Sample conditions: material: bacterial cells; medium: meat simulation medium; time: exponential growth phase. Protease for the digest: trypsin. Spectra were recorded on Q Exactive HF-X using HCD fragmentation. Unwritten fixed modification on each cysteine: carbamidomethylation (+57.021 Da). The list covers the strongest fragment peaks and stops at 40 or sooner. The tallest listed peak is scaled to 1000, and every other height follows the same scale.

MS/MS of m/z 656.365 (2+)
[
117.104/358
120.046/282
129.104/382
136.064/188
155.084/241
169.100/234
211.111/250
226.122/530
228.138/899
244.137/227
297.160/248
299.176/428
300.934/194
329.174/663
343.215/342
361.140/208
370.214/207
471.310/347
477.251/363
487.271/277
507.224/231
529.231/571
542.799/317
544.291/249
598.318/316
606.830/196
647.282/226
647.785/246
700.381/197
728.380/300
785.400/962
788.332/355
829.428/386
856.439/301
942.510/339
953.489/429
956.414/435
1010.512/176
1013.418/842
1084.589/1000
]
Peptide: VQAALENDKPAR, high, 99%
Calculated mass: 1310.6943 Da
Share of listed intensity explained: 35%
Backbone bonds with an ion: 8 of 11
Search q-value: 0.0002
Residues whose order the peaks leave open: N7-D8, P10-R12
Ions assigned: 1084.59 -> y(10); 228.14 -> b(2); 299.18 -> b(3); 829.43 -> y(7); 471.31 -> y(4); 343.22 -> y(3); 942.51 -> y(8); 542.80 -> y(10)(2+); 598.32 -> y(11)-NH3(2+); 211.11 -> b(2)-NH3; 370.21 -> b(4); 700.38 -> y(6); 606.83 -> y(11)(2+)